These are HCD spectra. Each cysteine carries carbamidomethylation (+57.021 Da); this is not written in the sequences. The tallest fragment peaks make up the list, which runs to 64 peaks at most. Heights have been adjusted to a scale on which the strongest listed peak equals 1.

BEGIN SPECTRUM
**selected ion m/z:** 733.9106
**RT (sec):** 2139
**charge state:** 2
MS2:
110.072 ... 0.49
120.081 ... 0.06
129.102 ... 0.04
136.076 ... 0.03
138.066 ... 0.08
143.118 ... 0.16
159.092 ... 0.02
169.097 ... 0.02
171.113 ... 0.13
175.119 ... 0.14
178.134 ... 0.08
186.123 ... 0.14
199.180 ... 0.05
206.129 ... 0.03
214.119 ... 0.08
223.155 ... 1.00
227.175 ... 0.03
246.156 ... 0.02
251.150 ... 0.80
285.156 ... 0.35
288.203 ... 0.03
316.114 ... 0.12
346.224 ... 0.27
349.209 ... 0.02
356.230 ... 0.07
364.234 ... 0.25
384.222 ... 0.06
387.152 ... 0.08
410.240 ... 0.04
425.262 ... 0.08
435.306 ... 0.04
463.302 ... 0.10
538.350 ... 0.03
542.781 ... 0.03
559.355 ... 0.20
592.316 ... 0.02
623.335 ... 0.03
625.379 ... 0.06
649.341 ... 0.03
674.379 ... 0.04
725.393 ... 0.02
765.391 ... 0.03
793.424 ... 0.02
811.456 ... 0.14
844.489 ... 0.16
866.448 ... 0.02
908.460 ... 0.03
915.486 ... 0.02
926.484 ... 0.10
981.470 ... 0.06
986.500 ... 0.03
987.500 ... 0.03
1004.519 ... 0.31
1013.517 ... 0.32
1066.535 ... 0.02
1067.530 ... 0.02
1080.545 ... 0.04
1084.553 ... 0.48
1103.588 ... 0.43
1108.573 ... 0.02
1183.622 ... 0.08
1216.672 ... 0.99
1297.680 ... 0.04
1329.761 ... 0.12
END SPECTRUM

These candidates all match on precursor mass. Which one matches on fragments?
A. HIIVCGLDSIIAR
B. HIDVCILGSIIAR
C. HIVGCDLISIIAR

A: HIIVCGLDSIIAR.

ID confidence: confident, 99%
Peak annotations: 110.072: immonium H | 143.118: GL-CO internal | 171.113: GL internal | 175.119: y1 | 199.180: II-CO internal | 223.155: a2 | 227.175: II internal | 246.156: y2 | 251.150: b2 | 346.224: b3-H2O | 364.234: b3 | 435.306: a4 | 463.302: b4 | 559.355: y5 | 623.335: b5 | 674.379: y6 | 725.393: precursor-NH3++ | 844.489: y8 | 908.460: b8 | 986.500: y9-H2O | 987.500: y9-NH3 | 1004.519: y9 | 1103.588: y10 | 1108.573: b10 | 1216.672: y11 | 1329.761: y12